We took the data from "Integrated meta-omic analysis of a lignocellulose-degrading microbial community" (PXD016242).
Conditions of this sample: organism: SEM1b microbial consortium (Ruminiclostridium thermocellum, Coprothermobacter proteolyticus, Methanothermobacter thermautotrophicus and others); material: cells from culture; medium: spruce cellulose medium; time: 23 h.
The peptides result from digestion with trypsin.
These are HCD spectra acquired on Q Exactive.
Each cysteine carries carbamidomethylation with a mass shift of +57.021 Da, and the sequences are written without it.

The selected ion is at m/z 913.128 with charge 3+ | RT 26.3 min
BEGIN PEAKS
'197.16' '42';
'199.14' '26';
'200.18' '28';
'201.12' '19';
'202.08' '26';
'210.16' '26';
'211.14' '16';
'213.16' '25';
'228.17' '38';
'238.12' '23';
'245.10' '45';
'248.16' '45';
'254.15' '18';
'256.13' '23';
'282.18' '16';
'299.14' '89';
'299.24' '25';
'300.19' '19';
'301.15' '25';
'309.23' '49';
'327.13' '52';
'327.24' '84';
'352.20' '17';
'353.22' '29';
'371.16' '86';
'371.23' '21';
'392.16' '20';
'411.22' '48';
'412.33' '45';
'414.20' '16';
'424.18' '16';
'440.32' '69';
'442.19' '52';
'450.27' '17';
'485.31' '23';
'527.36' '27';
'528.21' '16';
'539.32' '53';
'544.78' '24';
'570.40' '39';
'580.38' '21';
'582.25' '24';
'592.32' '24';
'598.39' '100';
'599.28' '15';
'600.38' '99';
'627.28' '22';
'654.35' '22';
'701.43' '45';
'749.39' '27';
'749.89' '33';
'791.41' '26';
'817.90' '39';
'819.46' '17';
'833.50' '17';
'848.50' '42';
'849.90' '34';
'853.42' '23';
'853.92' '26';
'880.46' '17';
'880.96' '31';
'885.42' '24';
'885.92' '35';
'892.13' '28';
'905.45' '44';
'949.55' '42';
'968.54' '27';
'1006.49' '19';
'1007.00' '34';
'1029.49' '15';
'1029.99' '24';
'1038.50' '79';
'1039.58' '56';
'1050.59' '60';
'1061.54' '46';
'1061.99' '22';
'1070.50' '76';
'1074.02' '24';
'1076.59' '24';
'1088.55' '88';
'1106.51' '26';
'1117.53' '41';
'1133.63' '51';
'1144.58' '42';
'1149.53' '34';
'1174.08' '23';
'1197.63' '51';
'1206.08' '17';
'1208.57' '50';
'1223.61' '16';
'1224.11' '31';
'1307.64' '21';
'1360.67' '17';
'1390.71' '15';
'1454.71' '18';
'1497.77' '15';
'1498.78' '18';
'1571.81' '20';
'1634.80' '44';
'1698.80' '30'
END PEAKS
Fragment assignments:
248.16	y2
411.22	y3
539.32	y4
654.35	y5
791.41	y6
905.45	y7
1061.54	y9
1208.57	y10
1307.64	y11
1454.71	y12
1698.80	y14
849.90	y14++
885.42	y15++
1070.50	y19++
1149.53	y21++
1206.08	y22++
228.17	b2
327.24	b3
440.32	b4
527.36	b5
598.39	b6
968.54	b10
1039.58	b11
1144.58	y10-CH4SO
1390.71	y12-CH4SO
1634.80	y14-CH4SO
817.90	y14-CH4SO++
853.42	y15-CH4SO++
1038.50	y19-CH4SO++
1061.99	y19-NH3++
1117.53	y21-CH4SO++
1174.08	y22-CH4SO++
210.16	b2-H2O
211.14	b2-NH3
309.23	b3-H2O
580.38	b6-H2O
200.18	a2
299.24	a3
412.33	a4
570.40	a6
238.12	SAP-H2O internal
256.13	SAP internal
282.18	VIS-H2O internal
300.19	VIS internal
371.16	PSAD internal
371.23	VISA internal
392.16	PM(+15.99)F internal
442.19	PSADA internal
853.92	y15-CH4SO++ M+1
885.92	y15++ M+1
Peptide: KVVISAPSADAPM(+15.99)FVM(+15.99)GVNHDKYTK, probability 99%
Monoisotopic mass: 2736.3615 Da | Matched intensity: 55% | Backbone bonds with an ion: 17 of 24 | Protein match: Glyceraldehyde-3-phosphate dehydrogenase (Cthe_0137, A3DBP9) | Observed mass: 2736.362 Da